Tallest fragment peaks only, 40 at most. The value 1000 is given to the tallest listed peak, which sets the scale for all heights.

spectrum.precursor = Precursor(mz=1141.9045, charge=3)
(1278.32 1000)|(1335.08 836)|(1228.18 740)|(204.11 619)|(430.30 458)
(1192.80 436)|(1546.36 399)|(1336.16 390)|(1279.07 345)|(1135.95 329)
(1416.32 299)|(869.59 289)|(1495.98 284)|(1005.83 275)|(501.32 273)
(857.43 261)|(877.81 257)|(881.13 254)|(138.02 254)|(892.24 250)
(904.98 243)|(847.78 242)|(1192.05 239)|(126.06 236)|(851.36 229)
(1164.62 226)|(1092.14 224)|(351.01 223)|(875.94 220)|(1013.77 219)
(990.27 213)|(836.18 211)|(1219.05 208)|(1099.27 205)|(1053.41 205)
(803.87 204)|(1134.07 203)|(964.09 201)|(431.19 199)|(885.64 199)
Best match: GEFTGTYITAVTATSN(deam)EIKESPLHGTQNTINK - tentative; else GEFTGTYITAVTATSNEIKESPLHGTQNTIN(deam)K - doubtful
Same sequence; the site is what is uncertain.
Neutral mass: 3422.692 Da
Annotation, taking the likeliest candidate:
1278.32 y24++
1335.08 y25++
1135.95 prec-H2O+++
1416.32 y26++
869.59 b8 or b25+++
1005.83 y18++
857.43 y8-H2O
904.98 y16++
1192.05 y22++
851.36 b8-H2O
1092.14 y20++

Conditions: The biological source of the sample is Homo sapiens. Conditions of this sample: strain: HEK293T; material: cells; treatment: biotin; extract: streptavidin pull-down of biotinylated proteins. The proteins had been digested by trypsin. The fragmentation method was HCD, and the measurements were made on Orbitrap Fusion. Low-resolution MS/MS; allow 0.5 m/z on fragment masses.